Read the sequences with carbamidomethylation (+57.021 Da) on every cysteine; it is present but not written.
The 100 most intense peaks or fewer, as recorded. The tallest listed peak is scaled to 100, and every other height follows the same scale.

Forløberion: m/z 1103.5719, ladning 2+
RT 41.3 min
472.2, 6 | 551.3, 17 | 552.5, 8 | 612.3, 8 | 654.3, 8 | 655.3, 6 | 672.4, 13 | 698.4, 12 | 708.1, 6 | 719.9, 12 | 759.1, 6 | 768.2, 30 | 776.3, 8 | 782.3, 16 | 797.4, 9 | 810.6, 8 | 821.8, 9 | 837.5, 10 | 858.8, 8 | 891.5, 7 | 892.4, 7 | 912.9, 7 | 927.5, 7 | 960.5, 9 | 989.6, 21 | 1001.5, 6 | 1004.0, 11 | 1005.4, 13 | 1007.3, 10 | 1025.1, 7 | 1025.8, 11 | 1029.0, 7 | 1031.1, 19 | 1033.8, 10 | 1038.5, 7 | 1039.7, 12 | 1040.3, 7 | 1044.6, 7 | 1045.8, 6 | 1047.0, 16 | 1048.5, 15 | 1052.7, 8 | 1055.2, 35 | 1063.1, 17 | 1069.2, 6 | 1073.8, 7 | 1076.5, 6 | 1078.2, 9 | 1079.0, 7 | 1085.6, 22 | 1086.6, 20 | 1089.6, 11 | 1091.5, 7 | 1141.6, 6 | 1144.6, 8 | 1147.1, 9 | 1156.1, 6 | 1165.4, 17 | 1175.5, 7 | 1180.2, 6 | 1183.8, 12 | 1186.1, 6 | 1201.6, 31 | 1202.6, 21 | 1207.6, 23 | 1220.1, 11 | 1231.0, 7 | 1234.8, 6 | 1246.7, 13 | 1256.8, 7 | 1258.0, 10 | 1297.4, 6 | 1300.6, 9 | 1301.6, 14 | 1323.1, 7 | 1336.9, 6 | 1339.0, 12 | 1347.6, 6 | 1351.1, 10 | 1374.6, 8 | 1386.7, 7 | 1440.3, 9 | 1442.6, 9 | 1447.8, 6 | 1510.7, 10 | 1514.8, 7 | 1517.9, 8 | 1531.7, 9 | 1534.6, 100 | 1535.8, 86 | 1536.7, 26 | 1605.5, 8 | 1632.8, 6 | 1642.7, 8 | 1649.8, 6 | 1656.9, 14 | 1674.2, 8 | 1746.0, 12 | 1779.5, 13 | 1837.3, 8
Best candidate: ISQVEDPHVGLAYVFGPYSK (prob. 99%)
Formula: C103H152N24O30
Precursor error: +8.4 ppm
Explained intensity: 35%
Bond coverage: 11 of 19
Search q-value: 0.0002
Protein match: Collagen alpha-1(XVIII) chain (Col18a1, A0A8I6GLR1)
Protein's organism: Rattus norvegicus
Order not fixed by the main ion series: S2-E5, P7-H8, G16-K20
Fragment matches: 551.3 -> y5, 698.4 -> y6, 797.4 -> y7, 960.5 -> y8, 1144.6 -> y10, 1201.6 -> y11, 1300.6 -> y12, 1534.6 -> y14, 768.2 -> y14²⁺, 1649.8 -> y15, 1047.0 -> y19²⁺, 672.4 -> b6, 1005.4 -> b9, 1175.5 -> b11, 1246.7 -> b12, 1632.8 -> y15-NH3, 654.3 -> b6-H2O, 1044.6 -> b10-H2O, 1045.8 -> b10-H2O M+1, 1202.6 -> y11 M+1, 1535.8 -> y14 M+1

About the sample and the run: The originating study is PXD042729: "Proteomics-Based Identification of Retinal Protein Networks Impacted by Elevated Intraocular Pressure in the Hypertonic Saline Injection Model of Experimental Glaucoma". Sample organism: Rattus norvegicus. Conditions of this sample: strain: Brown Norway; material: retina. Protein cleavage by trypsin. MS used: LTQ Orbitrap Velos. Fragment tolerance: 0.5 m/z.